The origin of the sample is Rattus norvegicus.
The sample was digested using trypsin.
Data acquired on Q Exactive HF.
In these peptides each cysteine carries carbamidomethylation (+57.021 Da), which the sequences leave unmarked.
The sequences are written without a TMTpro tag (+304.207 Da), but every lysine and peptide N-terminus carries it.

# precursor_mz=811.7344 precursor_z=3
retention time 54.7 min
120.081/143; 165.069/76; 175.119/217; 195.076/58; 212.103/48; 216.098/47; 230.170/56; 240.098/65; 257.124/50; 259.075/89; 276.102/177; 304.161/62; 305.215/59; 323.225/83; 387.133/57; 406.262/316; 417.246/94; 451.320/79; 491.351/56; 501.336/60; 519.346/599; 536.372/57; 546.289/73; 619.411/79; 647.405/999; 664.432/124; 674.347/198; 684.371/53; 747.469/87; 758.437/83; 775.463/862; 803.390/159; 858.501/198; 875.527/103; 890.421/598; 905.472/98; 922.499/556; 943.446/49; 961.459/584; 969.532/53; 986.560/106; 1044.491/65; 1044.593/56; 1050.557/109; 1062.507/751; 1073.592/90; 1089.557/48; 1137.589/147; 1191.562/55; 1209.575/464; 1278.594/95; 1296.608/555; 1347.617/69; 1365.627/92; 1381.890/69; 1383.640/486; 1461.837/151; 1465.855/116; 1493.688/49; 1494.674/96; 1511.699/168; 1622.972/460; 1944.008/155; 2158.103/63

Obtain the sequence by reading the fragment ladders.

The precursor at m/z 811.7344 with charge 3+ has a neutral mass of 2432.181 Da.

y series read C-terminus first; origin at water plus a proton (19.018):
y1 175.119: +156.101 = R
y2 304.161: +129.042 = E
y3 417.246: +113.085 = L/I
y4 546.289: +129.043 = E
y5 674.347: +128.058 = Q
y6 803.390: +129.043 = E
y7 890.421: +87.031 = S
y8 961.459: +71.038 = A
y9 1062.507: +101.048 = T
y10 1209.575: +147.068 = F
y11 1296.608: +87.033 = S
y12 1383.640: +87.032 = S
y13 1511.699: +128.059 = Q
Subtracting the last y ion from MH+: 921.49 = an unassigned stretch

b series read N-terminus first; origin at a proton (1.007):
b1 406.262: +405.255 = T with the terminal +304.21
b2 519.346: +113.084 = L/I
b3 647.405: +128.059 = Q
b4 775.463: +128.058 = Q
b5 922.499: +147.036 = M(+15.99)
b6 1050.557: +128.058 = Q
b7 1137.589: +87.032 = S

TIQQM[Oxidation]QSSFTASEQELER is the matched peptide, and its calculated mass is 2432.181 Da. The masses do not tell L from I, so that choice is not read from the ladders.

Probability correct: 0.99
Peak identities:
- 175.119: y(1)
- 304.161: y(2)
- 417.246: y(3)
- 546.289: y(4)
- 674.347: y(5)
- 803.390: y(6)
- 890.421: y(7)
- 961.459: y(8)
- 1062.507: y(9)
- 1209.575: y(10)
- 1296.608: y(11)
- 1383.640: y(12)
- 1511.699: y(13)
- 406.262: b(1)
- 519.346: b(2)
- 647.405: b(3)
- 775.463: b(4)
- 922.499: b(5)
- 1050.557: b(6)
- 1137.589: b(7)
- 943.446: y(8)-H2O
- 1044.491: y(9)-H2O
- 1191.562: y(10)-H2O
- 1278.594: y(11)-H2O
- 1365.627: y(12)-H2O
- 1493.688: y(13)-H2O
- 1494.674: y(13)-NH3
- 501.336: b(2)-H2O
- 758.437: b(4)-NH3
- 858.501: b(5)-CH4SO
- 905.472: b(5)-NH3
- 986.560: b(6)-CH4SO
- 1073.592: b(7)-CH4SO
- 491.351: a(2)
- 619.411: a(3)
- 747.469: a(4)
- 216.098: int QS
- 257.124: int QQ
- 276.102: int QM[Oxidation]
- 120.081: imm(F)
- 305.215: tag ion